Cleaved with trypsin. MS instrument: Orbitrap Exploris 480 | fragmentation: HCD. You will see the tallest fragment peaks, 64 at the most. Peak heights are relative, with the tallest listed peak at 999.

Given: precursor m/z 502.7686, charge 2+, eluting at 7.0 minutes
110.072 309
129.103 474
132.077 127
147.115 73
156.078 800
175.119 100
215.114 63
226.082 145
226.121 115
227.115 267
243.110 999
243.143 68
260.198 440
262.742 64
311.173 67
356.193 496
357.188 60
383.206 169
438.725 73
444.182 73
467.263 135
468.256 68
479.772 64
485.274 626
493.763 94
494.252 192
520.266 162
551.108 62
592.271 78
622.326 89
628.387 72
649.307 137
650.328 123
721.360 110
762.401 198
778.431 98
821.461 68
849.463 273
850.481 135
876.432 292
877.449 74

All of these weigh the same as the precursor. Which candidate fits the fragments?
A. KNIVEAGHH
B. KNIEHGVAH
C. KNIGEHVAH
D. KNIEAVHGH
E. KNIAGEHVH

B

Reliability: 99%
Matched peaks:
mz,ion
156.08,y1
227.12,y2
383.21,y4
520.27,y5
649.31,y6
762.40,y7
876.43,y8
438.73,y8 2+
243.14,b2
485.27,b4
622.33,b5
778.43,b7
849.46,b8
226.12,b2-NH3
467.26,b4-H2O
493.76,precursor-H2O 2+
494.25,precursor-NH3 2+
110.07,imm(H)